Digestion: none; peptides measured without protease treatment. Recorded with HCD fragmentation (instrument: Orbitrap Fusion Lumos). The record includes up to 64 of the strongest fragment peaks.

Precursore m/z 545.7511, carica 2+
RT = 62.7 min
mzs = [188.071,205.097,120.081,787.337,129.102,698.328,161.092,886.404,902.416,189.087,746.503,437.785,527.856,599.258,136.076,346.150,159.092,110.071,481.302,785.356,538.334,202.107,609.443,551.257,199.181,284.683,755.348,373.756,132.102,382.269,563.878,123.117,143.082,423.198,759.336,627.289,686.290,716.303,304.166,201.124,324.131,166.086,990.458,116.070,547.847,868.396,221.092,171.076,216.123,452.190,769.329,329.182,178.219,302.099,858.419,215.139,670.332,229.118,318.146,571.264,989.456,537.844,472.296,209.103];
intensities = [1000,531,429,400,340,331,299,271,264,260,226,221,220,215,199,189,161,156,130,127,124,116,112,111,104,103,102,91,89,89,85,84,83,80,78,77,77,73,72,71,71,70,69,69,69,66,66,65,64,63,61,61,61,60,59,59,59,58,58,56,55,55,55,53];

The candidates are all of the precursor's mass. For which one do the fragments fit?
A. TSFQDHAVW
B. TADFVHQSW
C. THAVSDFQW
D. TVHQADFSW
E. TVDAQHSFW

It's A: TSFQDHAVW. Tally of matched b and y ions: 10 for A, 3 for B, 3 for C, 4 for D and 4 for E.

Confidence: 99%
Annotation:
y1: 205.097
imm F: 120.081
b7: 787.337
a2: 161.092
b8: 886.404
y7: 902.416
b2: 189.087
imm W: 159.092
imm H: 110.071
y6: 755.348
internal-DHAV: 423.198
y5: 627.289
b6: 716.303
y2: 304.166
internal-DHA: 324.131
y8 isotope: 990.458
b8-H2O: 868.396
b2-H2O: 171.076
internal-QDHA: 452.190
b7-H2O: 769.329
b3-H2O: 318.146
y8: 989.456